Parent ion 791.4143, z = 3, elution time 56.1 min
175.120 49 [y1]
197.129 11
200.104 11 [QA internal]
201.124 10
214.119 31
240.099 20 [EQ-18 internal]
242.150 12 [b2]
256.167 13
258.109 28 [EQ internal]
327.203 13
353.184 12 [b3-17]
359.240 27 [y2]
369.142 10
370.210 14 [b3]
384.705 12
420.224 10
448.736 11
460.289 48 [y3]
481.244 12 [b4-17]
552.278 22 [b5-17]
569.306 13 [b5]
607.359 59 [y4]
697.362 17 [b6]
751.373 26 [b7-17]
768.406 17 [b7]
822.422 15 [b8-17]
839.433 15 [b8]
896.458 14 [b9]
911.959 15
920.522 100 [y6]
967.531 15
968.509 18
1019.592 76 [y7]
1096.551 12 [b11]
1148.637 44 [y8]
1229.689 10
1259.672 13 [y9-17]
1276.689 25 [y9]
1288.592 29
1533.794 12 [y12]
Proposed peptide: QLQQAQAAGAEQEVEK[Propionyl]FTK[Propionyl]R, high
Mods: propionylation on K16 and propionylation on K19
Chemical formula: C102H166N30O35
Mass error: +3.3 ppm
Share of listed intensity explained: 77%
Protein's organism: Homo sapiens
Precursor neutral mass: 2371.221 Da
Stretches of unproven order: Q1-L2, Q4-A5, A10-E11, E15-K16

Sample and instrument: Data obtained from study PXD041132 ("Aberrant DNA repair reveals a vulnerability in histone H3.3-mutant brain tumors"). Taxonomy: Homo sapiens. Sample conditions: strain: U2OS; material: cells (histone gel bands from total extract). Proteolysis: trypsin. Tandem mass spectra were obtained on Q Exactive HF by means of HCD fragmentation.